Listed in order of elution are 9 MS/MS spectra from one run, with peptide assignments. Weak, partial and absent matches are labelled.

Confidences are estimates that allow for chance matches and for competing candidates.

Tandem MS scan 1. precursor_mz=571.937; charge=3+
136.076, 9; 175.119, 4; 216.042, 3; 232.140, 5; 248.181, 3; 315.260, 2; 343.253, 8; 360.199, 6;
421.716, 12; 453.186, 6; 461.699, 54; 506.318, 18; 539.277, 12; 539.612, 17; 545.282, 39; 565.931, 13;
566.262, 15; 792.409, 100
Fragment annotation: 175.119 y1, 232.140 y2, 360.199 y3, 461.699 y6 2+, 343.253 b1, 506.318 b2, 792.409 b5, 453.186 y6-NH3 2+, 315.260 a1, 539.277 prec-H3PO4 3+, 565.931 prec-H2O 3+, 566.262 prec-NH3 3+, 136.076 Imm-Y, 216.042 Imm-Y(ph), 539.612 prec-H3PO4 3+ isotope
First choice: (tmt)-IYNGDYY(ph)RQGR
P(correct): 55%
Alternatives: (tmt)-IYNGDY(ph)YRQGR (45%)

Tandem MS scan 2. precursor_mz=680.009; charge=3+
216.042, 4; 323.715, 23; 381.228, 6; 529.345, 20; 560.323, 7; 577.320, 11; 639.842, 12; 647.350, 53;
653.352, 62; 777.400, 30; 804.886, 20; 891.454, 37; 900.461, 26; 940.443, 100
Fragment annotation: 323.715 y3 2+, 381.228 y4 2+, 804.886 y11 2+, 577.320 b3, 777.400 b5, 647.350 prec-H3PO4 3+, 216.042 Imm-Y(ph)
First choice: (tmt)-AEFAEY(ph)ASVDRNK(tmt)
P(correct): 85%

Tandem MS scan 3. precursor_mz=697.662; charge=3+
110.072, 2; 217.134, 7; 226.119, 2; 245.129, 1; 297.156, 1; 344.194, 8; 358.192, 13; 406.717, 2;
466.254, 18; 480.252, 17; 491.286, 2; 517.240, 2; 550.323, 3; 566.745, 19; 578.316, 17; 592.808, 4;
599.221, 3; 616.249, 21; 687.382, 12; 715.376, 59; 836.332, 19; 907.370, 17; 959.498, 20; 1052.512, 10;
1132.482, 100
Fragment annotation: 616.249 y4, 836.332 y6, 907.370 y7, 1132.482 y10, 566.745 y10 2+, 491.286 b2, 578.316 b3, 715.376 b4, 358.192 b4 2+, 406.717 b5 2+, 959.498 b6, 480.252 b6 2+, 592.808 b9 2+, 599.221 y4-NH3, 550.323 a3, 687.382 a4, 217.134 internal PF-CO, 226.119 internal PGA, 245.129 internal PF, 297.156 internal PGAA, 517.240 internal PGAAGY, 110.072 Imm-H
First choice: (tmt)-FNSHPFPGAAGYPTY(ph)R
P(correct): 99%

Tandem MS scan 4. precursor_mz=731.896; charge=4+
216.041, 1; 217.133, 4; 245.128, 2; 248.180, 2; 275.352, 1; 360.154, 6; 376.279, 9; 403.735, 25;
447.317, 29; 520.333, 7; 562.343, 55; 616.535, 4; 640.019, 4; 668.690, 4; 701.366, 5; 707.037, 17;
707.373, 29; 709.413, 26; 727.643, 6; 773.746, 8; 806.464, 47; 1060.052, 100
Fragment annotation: 376.279 y1, 447.317 y2, 562.343 y3, 709.413 y4, 806.464 y5, 403.735 y5 2+, 520.333 b8 3+, 668.690 b11 3+, 1060.052 b12 2+, 707.037 b12 3+, 727.643 prec-NH3 4+, 217.133 internal PF-CO, 245.128 internal PF, 360.154 internal DPF, 216.041 Imm-Y(ph), 707.373 b12 3+ isotope
First choice: (tmt)-K(tmt)DK(tmt)VTIADDY(ph)SDPFDAK(tmt)
P(correct): 75%
Alternatives: (tmt)-K(tmt)DK(tmt)VT(ph)IADDYSDPFDAK(tmt) (5%); (tmt)-K(tmt)DK(tmt)VTIADDYS(ph)DPFDAK(tmt) (5%)

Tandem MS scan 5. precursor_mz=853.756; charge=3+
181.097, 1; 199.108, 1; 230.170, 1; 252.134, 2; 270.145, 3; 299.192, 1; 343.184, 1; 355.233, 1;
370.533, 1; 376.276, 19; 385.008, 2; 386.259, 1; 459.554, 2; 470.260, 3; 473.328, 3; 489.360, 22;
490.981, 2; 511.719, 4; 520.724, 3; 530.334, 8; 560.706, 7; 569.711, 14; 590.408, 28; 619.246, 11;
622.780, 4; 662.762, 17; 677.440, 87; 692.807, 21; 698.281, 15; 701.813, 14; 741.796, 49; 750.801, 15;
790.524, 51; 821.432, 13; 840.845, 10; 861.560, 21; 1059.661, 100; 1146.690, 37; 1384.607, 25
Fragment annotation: 376.276 y1, 489.360 y2, 590.408 y3, 677.440 y4, 790.524 y5, 861.560 y6, 1059.661 y8, 530.334 y8 2+, 1146.690 y9, 750.801 b11 2+, 569.711 b7-H2O 2+, 619.246 b8-H2O 2+, 622.780 b9-H3PO4 2+, 662.762 b9-H2O 2+, 698.281 b10-H2O 2+, 701.813 b11-H3PO4 2+, 741.796 b11-H2O 2+, 840.845 b13-H2O 2+, 181.097 internal PT-H2O, 199.108 internal PT, 252.134 internal PTA-H2O, 270.145 internal PTA, 470.260 internal PTALS, 230.170 whole tag
First choice: (tmt)-S(ph)GRDY(ph)STVSASPTALSTLK(tmt)
P(correct): 60%
Alternatives: (tmt)-S(ph)GRDYSTVS(ph)ASPTALSTLK(tmt) (10%); (tmt)-S(ph)GRDYST(ph)VSASPTALSTLK(tmt) (5%); (tmt)-S(ph)GRDYS(ph)TVSASPTALSTLK(tmt) (5%)

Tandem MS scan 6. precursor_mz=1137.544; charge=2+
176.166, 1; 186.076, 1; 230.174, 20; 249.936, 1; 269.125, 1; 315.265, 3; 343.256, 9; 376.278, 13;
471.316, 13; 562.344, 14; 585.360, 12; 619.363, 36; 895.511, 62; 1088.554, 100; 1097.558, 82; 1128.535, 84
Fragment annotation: 376.278 y1, 562.344 y3, 619.363 y4, 895.511 y6, 343.256 b1, 471.316 b2, 585.360 b3, 315.265 a1, 1088.554 prec-H3PO4 2+, 1128.535 prec-H2O 2+, 230.174 whole tag
First choice: (tmt)-IQNTGDY(ph)YDLYGGEK(tmt)
P(correct): 75%
Alternatives: (tmt)-IQNTGDYY(ph)DLYGGEK(tmt) (20%); (tmt)-IQNT(ph)GDYYDLYGGEK(tmt) (5%)

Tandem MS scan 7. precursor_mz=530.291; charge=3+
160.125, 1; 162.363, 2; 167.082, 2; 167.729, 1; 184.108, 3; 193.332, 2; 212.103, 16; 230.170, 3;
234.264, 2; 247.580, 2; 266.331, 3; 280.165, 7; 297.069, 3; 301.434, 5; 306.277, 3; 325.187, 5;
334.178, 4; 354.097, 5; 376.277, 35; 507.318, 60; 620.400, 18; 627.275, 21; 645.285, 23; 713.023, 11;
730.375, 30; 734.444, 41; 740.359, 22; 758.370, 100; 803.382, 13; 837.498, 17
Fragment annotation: 376.277 y1, 507.318 y2, 620.400 y3, 734.444 y4, 645.285 b3, 758.370 b4, 627.275 b3-H2O, 740.359 b4-H2O, 730.375 a4, 184.108 internal PN-CO, 212.103 internal PN, 325.187 internal LPN, 230.170 whole tag
First choice: (tmt)-Y(ph)ATLPNIMK(tmt)
P(correct): 99%

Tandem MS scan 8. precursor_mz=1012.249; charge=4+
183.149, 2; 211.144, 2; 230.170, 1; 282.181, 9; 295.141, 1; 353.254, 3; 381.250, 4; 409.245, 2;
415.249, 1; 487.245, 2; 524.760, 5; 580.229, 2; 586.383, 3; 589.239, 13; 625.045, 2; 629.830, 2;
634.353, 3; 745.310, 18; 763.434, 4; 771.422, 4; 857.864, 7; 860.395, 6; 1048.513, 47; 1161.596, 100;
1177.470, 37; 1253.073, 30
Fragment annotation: 1177.470 y10, 589.239 y10 2+, 745.310 y14 2+, 857.864 y17 2+, 1253.073 y25 2+, 1048.513 b9, 1161.596 b10, 580.229 y10-H2O 2+, 860.395 b7-H2O, 183.149 internal IP-CO, 211.144 internal IP, 282.181 internal PIA, 381.250 internal IGIP, 409.245 internal PPTI, 230.170 whole tag
First choice: (tmt)-ENSGSSSIGIPIAVPTPSPPTIGPAPGSAPGSQY(ph)GTMTR
P(correct): 60%

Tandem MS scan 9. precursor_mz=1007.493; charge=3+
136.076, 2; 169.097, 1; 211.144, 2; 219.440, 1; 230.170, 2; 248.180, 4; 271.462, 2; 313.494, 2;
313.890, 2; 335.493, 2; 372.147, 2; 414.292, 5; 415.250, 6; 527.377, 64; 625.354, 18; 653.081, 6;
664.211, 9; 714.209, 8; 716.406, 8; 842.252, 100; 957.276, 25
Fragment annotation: 842.252 y6, 957.276 y7, 414.292 b2, 527.377 b3, 211.144 internal LP, 664.211 internal PGEHY(ph), 136.076 Imm-Y, 230.170 whole tag
First choice: (tmt)-LALPPPTENSSLSSITLLDPGEHY(ph)C(cam)
P(correct): 60%

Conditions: Origin (species): Homo sapiens. The study asks how KRAS G12C mutant lung cancer cell lines adapt their signaling after short-term treatment with the covalent KRAS G12C inhibitor ARS-1620. Phosphotyrosine peptides from untreated and treated cell lines were enriched, TMT-multiplexed and profiled to compare signaling between epithelial and mesenchymal subtypes. Sample details: material: KRAS G12C lung cancer cell lines; genotype: KRAS G12C; extract: phosphotyrosine peptide enrichment (anti-pY-1000 and IMAC). enzyme=trypsin. Data acquired on Q Exactive.